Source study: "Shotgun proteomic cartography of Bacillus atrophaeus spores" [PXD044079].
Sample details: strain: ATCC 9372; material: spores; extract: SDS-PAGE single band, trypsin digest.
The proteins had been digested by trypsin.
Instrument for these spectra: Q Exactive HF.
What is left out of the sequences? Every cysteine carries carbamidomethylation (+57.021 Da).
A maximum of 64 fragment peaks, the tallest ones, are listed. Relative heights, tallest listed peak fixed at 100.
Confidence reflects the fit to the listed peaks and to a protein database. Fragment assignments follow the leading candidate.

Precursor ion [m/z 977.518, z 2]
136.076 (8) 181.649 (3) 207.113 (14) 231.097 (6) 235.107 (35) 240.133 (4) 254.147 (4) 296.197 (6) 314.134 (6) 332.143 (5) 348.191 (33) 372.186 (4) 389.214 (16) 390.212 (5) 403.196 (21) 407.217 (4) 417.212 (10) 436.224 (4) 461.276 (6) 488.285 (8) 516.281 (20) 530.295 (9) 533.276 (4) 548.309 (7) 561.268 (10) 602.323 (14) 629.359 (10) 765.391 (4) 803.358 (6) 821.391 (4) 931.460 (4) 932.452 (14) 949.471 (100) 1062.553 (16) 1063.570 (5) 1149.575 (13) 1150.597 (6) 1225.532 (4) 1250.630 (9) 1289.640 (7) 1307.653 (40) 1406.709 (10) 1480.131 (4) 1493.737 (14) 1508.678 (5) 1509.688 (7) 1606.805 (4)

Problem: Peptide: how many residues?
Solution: Number of residues: 18.

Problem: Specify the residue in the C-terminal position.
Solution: K, that is, lysine.

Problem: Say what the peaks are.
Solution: 136.076 = Y immonium, 207.113 = a2+, 235.107 = b2+, 348.191 = b3+, 372.186 = y3-NH3+, 389.214 = y3+, 461.276 = b4+, 488.285 = y4+, 530.295 = b5-H2O+, 548.309 = b5+, 561.268 = int(PSYNV), 602.323 = y5+, 629.359 = b6-H2O+, 765.391 = y6+, 931.460 = y8-H2O+, 932.452 = y8-NH3+, 949.471 = y8+, 1062.553 = y9+, 1149.575 = y10+, 1250.630 = y11+, 1289.640 = y12-H2O+, 1307.653 = y12+, 1406.709 = y13+, 1493.737 = y14+

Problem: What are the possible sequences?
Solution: AYILSVGTSIPSYNVNQK 99%

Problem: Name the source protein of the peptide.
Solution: Terpene family molecule synthase (BATR1942_08880, A0ABM5LY68), residues 2 to 19.